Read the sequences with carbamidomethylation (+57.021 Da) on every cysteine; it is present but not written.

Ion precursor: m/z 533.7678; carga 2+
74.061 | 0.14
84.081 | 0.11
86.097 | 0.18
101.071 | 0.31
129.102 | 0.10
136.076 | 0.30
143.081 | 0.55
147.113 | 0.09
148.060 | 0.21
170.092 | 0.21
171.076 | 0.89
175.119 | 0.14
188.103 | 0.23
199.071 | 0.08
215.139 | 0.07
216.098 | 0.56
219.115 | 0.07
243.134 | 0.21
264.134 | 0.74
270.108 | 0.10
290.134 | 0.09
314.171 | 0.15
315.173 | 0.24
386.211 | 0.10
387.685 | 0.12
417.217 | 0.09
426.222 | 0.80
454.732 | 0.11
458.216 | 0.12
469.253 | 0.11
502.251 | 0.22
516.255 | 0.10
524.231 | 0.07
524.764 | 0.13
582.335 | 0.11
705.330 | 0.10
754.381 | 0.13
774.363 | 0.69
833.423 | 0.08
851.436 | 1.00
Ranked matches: no reliable match
Neutral mass: 1065.521 Da

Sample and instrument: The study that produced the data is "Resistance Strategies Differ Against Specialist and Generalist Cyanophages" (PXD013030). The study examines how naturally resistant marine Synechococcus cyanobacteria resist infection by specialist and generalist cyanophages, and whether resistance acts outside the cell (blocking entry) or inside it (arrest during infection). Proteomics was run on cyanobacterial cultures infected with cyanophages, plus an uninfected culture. Sample conditions: organism: Synechococcus; treatment: cyanophage infection. enzyme=trypsin. The instrument was Q Exactive, and the fragmentation method was HCD.